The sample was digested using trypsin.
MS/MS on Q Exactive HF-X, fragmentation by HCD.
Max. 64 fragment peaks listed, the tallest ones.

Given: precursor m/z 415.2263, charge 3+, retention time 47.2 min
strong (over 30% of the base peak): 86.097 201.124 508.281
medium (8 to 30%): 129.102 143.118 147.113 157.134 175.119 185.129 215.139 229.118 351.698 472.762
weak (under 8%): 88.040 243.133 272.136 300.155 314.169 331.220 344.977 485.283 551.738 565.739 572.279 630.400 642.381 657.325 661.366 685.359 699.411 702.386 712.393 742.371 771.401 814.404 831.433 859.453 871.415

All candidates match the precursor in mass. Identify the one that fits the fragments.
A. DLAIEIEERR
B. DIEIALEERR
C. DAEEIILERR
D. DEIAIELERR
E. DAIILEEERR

A fits best. Matches (b and y ions) = 9 for A, 6 for B, 2 for C, 4 for D and 5 for E.

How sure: 0.99
Annotated peaks: Imm-L/I = 86.10, a1 = 88.04, internal LA-CO = 157.13, y1 = 175.12, internal LA = 185.13, a2 = 201.12, internal IE-CO = 215.14, b2 = 229.12, internal IE = 243.13, b3 = 300.16, internal AIE = 314.17, y2 = 331.22, y5^2+ = 351.70, y7^2+ = 472.76, y8^2+ = 508.28, y4-NH3 = 572.28, y5-NH3 = 685.36, y5 = 702.39, y6-NH3 = 814.40, y6 = 831.43